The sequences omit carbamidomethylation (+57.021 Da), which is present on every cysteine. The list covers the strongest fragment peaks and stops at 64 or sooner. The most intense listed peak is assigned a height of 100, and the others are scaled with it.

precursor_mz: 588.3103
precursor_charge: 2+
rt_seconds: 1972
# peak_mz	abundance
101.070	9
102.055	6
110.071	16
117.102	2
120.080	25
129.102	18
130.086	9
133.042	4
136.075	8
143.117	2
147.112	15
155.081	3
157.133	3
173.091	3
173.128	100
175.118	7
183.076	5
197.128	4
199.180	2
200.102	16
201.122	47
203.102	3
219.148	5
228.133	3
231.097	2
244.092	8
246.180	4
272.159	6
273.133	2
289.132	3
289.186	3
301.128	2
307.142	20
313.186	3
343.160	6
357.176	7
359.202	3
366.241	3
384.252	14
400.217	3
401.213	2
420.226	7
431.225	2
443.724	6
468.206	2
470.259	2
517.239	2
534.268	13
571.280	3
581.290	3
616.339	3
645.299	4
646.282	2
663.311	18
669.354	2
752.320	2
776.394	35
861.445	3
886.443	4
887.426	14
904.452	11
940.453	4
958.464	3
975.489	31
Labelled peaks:
mz,ion
147.112,y1
307.142,y2
420.226,y3
534.268,y4
663.311,y5
776.394,y6
904.452,y7
975.489,y8
201.122,b2
272.159,b3
400.217,b4
129.102,y1-H2O
130.086,y1-NH3
289.132,y2-H2O
517.239,y4-NH3
645.299,y5-H2O
646.282,y5-NH3
886.443,y7-H2O
887.426,y7-NH3
443.724,y7-H2O^2
958.464,y8-NH3
173.128,a2
200.102,internal AQ
228.133,internal NL
244.092,internal EN
313.186,internal LAQ
357.176,internal LEN
470.259,internal LENL
101.070,imm(Q)
102.055,imm(E)
133.042,imm(C(cam))
Putative peptide: SLAQLENLCK [0.99]
Mods: only the fixed ones; Taxon: Mus musculus; Order not shown by the fragments: S1-L2

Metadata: Sample from Mus musculus. Experimental condition: material: blood plasma. enzyme=trypsin. Dissociation method: HCD.